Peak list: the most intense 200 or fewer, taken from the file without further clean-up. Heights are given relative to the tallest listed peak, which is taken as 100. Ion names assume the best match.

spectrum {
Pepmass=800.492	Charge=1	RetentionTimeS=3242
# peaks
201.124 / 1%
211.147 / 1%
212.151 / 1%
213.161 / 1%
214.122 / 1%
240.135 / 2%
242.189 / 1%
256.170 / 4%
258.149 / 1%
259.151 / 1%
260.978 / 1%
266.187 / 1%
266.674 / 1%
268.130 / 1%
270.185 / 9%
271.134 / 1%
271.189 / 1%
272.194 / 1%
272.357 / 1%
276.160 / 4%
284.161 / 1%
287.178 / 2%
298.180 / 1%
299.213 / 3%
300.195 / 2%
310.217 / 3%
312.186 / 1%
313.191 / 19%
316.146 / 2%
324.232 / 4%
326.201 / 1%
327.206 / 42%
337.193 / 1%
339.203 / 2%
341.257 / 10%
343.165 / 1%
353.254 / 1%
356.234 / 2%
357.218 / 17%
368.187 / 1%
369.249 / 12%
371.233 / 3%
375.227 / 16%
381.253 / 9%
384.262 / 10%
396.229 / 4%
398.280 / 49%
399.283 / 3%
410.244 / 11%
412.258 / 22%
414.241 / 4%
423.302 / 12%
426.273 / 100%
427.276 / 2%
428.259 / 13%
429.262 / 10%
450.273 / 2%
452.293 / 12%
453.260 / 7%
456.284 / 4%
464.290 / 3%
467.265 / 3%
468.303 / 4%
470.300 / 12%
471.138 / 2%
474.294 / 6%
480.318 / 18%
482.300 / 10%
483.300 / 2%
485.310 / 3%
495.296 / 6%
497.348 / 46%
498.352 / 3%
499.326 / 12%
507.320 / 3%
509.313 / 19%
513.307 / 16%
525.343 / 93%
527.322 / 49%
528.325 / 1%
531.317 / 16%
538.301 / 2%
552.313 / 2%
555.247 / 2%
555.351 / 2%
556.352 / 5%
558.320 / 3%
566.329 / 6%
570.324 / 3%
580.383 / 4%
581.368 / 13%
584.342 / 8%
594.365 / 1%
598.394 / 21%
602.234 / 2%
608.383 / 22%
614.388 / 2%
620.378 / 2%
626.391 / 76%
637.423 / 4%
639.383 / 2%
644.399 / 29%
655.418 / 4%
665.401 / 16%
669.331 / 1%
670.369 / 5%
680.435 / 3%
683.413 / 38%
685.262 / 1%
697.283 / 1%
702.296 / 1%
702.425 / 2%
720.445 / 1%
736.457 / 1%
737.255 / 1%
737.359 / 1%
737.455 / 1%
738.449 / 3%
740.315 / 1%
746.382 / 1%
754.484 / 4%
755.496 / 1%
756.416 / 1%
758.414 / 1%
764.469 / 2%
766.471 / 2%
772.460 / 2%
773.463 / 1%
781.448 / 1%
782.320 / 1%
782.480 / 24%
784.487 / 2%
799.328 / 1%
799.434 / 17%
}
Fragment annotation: 276.160 y3 +TGV, 375.227 y4 +V, 474.294 y5 +V, 531.317 y6 +G, 644.399 y7 +L, 270.185 b3 +GVL, 327.206 b4 +G, 426.273 b5 +V, 525.343 b6 +V, 626.391 b7 +T, 683.413 b8 +G, 258.149 y3-H2O, 357.218 y4-H2O, 456.284 y5-H2O, 513.307 y6-H2O, 608.383 b7-H2O, 665.401 b8-H2O, 242.189 a3, 299.213 a4, 398.280 a5, 497.348 a6, 598.394 a7, 655.418 a8, 782.480 parent-H2O, 201.124 VT internal, 213.161 VL internal, 256.170 GVV internal, 369.249 VLGV internal, 259.151 y3-H2O isotope, 271.189 b3 isotope, 399.283 a5 isotope, 427.276 b5 isotope, 498.352 a6 isotope
Sequence: GVLGVVTGV - leaning, 75%; LGVGVTGVV - doubtful, 25%
More than one peptide fits the precursor and some of the fragments.
Neutral mass: 799.485 Da
Looks chimeric with: SVLAGVVGV, charge 1, m/z 800.49; its peaks: 300.195 b3, 371.233 b4, 428.259 b5, 527.322 b6, 614.388 y7

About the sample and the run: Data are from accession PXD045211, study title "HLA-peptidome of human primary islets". The origin of the sample is Homo sapiens. Islets lysed by bead beating in IGEPAL buffer; HLA-I complexes immunoprecipitated with W6/32 beads, peptides acid-eluted, 5 kDa filtered, C18 cleaned; nanoElute Aurora C18 60 min gradient on timsTOF SCP, DDA-PASEF. Recorded for this sample: material: pancreatic islets; clinical group: non-diabetic donor; treatment: none (untreated); extract: HLA class I-bound peptides (W6/32 immunoprecipitation). Take into account that no protease digestion was applied to these peptides. Acquired on timsTOF SCP.